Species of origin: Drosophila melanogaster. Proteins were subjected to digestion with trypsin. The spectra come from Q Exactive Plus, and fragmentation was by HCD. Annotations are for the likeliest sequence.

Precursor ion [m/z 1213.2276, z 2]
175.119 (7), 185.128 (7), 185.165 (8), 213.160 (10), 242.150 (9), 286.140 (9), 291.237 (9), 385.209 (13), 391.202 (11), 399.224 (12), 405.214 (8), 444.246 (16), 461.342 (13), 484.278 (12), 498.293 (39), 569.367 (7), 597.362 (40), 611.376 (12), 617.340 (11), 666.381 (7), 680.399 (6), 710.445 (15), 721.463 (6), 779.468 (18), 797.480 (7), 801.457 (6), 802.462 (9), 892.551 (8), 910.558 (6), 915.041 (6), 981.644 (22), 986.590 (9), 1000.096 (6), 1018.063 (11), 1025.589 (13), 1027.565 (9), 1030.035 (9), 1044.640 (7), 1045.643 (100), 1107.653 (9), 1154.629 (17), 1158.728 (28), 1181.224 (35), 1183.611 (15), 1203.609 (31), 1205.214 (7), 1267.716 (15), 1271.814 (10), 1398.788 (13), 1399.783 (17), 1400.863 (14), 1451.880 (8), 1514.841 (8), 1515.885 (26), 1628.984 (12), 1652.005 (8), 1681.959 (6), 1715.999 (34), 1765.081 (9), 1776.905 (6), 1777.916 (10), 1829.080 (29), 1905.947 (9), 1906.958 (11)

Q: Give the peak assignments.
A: y2 +K(+8.01)K(+8.01) 291.24, y4 +GI 461.34, y6 +M(+15.99)I 721.46, y9 +PLN 1045.64, y10 +L 1158.73, y11 +L 1271.81, y12 +E 1400.86, y13 +D 1515.89, y15 +SL 1716.00, y16 +L 1829.08, y16++ 915.04, y18++ +AV 1000.10, b2 +IV 213.16, b5 +VDA 498.29, b6 +V 597.36, b7 +L 710.45, b8 +S 797.48, b9 +L 910.56, b10 +D 1025.59, b11 +E 1154.63, b12 +L 1267.72, y9-CH4SO 981.64, y13-CH4SO 1451.88, y15-CH4SO 1652.01, y16-CH4SO 1765.08, b8-H2O 779.47, b9-H2O 892.55, a2 185.17, a6 569.37, precursor-CH4SO++ 1181.22, int. VDA 286.14, int. VVDA 385.21, int. DAVL 399.22

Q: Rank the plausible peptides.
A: IVVDAVLSLDELLPLNM(+15.99)IGIK(+8.01)K(+8.01) (almost certain, 99%)

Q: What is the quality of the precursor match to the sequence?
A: The error is +6.5 ppm, given a calculated m/z of 1213.2197.

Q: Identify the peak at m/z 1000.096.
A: The peak at m/z 1000.096 is assigned to y18++, which represents the last 18 residues (AVLSLDELLPLNMIGIKK), charge 2+.

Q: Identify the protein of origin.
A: T-complex protein 1 subunit eta (CCT7, Q9VHL2), residues 177 to 198.

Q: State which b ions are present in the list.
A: b2, b5, b6, b7, b8, b9, b10, b11 and b12.